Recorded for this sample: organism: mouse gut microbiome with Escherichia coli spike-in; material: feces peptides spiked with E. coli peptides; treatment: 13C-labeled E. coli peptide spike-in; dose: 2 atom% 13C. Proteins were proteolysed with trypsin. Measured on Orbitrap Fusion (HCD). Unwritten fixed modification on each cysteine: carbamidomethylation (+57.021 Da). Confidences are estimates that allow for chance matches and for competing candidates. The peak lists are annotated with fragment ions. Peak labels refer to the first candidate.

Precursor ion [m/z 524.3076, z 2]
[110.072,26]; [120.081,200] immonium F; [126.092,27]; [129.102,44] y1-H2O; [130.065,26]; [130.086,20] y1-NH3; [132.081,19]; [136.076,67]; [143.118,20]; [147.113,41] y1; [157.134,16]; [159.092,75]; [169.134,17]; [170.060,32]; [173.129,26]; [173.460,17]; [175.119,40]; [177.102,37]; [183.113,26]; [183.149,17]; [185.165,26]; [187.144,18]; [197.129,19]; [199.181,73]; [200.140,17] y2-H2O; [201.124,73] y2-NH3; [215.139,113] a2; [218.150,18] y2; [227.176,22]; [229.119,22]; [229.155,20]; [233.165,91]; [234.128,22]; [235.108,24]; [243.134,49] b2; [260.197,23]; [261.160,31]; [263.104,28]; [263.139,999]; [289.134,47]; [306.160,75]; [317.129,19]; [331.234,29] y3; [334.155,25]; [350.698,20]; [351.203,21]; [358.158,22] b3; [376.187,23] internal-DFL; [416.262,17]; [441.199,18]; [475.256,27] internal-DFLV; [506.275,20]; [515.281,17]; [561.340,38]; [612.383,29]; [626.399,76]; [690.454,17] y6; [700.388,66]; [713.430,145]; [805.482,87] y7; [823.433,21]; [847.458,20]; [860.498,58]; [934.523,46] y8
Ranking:
- LEDFLVIAK 99%
Calculated mass: 1046.6012 Da
Error: -0.5 ppm
Matched intensity: 24%
Backbone bonds with an ion: 6 of 8
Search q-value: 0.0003
Precursor neutral mass: 1046.601 Da
Order not fixed by the main ion series: F4-V6